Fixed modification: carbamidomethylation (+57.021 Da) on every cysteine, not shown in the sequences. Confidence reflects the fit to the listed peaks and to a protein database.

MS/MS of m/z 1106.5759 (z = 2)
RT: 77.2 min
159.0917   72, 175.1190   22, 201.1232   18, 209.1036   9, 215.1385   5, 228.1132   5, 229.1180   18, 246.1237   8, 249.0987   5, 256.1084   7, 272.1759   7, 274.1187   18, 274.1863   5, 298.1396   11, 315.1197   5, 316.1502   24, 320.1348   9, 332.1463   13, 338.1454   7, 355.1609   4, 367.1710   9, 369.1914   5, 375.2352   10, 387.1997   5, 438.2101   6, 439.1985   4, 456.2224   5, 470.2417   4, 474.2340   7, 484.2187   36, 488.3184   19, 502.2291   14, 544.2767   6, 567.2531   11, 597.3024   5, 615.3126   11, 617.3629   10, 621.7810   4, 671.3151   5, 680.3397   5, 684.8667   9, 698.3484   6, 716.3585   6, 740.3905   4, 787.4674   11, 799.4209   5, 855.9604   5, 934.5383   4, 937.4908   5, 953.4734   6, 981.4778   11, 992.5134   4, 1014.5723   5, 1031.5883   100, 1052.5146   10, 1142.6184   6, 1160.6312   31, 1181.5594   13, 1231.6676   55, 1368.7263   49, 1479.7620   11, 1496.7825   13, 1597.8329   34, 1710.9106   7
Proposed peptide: DLSWITQHAEPFGIEITVR
Confidence: confident
Runners-up: none found
PTMs: none | Chemical formula: C101H154N26O30 | Precursor mass error: +2.2 ppm | Share of listed intensity explained: 89% | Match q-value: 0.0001 | Taxon: Escherichia coli | Neutral mass: 2211.137 Da
Peaks accounted for:
159.0917   72 <Imm-W>, 175.1190   22 <y1>, 201.1232   18 <a2>, 209.1036   9 <HA internal>, 215.1385   5 <IT internal>, 228.1132   5 <unknown>, 229.1180   18 <b2>, 246.1237   8 <SW-28 internal>, 249.0987   5 <unknown>, 256.1084   7 <SW-18 internal>, 272.1759   7 <unknown>, 274.1187   18 <SW internal>, 274.1863   5 <y2>, 298.1396   11 <b3-18>, 315.1197   5 <unknown>, 316.1502   24 <b3>, 320.1348   9 <HAE-18 internal>, 332.1463   13 <unknown>, 338.1454   7 <HAE internal>, 355.1609   4 <unknown>, 367.1710   9 <TQH internal>, 369.1914   5 <LSW-18 internal>, 375.2352   10 <y3>, 387.1997   5 <LSW internal>, 438.2101   6 <TQHA internal>, 439.1985   4 <unknown>, 456.2224   5 <unknown>, 470.2417   4 <unknown>, 474.2340   7 <a4>, 484.2187   36 <b4-18>, 488.3184   19 <y4>, 502.2291   14 <b4>, 544.2767   6 <PFGIE internal>, 567.2531   11 <unknown>, 597.3024   5 <b5-18>, 615.3126   11 <b5>, 617.3629   10 <y5>, 621.7810   4 <unknown>, 671.3151   5 <unknown>, 680.3397   5 <unknown>, 684.8667   9 <y12^2>, 698.3484   6 <b6-18>, 716.3585   6 <b6>, 740.3905   4 <unknown>, 787.4674   11 <y7>, 799.4209   5 <y14^2>, 855.9604   5 <y15^2>, 934.5383   4 <y8>, 937.4908   5 <unknown>, 953.4734   6 <unknown>, 981.4778   11 <b8>, 992.5134   4 <y17^2>, 1014.5723   5 <unknown>, 1031.5883   100 <y9>, 1052.5146   10 <b9>, 1142.6184   6 <y10-18>, 1160.6312   31 <y10>, 1181.5594   13 <b10>, 1231.6676   55 <y11>, 1368.7263   49 <y12>, 1479.7620   11 <y13-17>, 1496.7825   13 <y13>, 1597.8329   34 <y14>, 1710.9106   7 <y15>

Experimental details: The sample analysed here came from Escherichia coli. Peptides were produced with trypsin as the protease. The peptide ions were fragmented by HCD; the mass spectrometer was Q Exactive.